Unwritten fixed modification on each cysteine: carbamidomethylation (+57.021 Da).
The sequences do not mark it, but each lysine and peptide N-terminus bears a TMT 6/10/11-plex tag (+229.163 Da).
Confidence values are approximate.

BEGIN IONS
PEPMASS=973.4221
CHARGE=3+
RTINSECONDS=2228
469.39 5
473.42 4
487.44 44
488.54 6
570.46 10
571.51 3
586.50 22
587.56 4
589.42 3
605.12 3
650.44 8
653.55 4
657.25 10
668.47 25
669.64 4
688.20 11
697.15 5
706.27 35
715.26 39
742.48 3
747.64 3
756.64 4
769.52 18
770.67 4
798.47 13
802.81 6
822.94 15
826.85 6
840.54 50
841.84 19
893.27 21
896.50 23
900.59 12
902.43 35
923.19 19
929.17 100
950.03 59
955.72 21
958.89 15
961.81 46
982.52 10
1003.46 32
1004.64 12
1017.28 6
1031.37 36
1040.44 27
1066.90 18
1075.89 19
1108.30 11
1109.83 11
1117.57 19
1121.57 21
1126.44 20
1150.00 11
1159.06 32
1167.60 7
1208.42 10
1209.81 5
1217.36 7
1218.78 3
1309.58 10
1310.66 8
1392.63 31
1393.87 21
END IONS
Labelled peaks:
487.44 y5
668.47 y6
769.52 y7
840.54 y8
1003.46 y9
715.26 y14++
473.42 b2
586.50 b3
798.47 b5
1121.57 b7
822.94 b12++
958.89 b15++
1040.44 b16++
1075.89 b17++
1126.44 b18++
469.39 y5-H2O
570.46 y6-H3PO4
650.44 y6-H2O
742.48 y8-H3PO4
756.64 y15-H3PO4++
1109.83 y20-H2O++
802.81 b13-H3PO4++
893.27 b14-H2O++
1031.37 b16-H2O++
1066.90 b17-H2O++
488.54 y5 13C
571.51 y6-H3PO4 13C
587.56 b3 13C
669.64 y6 13C
770.67 y7 13C
1004.64 y9 13C
Likeliest peptide: DQLPDCYSTT(ph)PGGTLYATT(ph)PGGTR
ID confidence: fair

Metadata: The sample is from Homo sapiens. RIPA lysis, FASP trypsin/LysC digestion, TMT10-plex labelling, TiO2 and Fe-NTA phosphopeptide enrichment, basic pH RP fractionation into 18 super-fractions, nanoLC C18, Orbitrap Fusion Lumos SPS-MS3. Protein cleavage by trypsin. Analysis was carried out on Orbitrap Fusion Lumos. The fragment scans are low resolution (about ±0.5 m/z).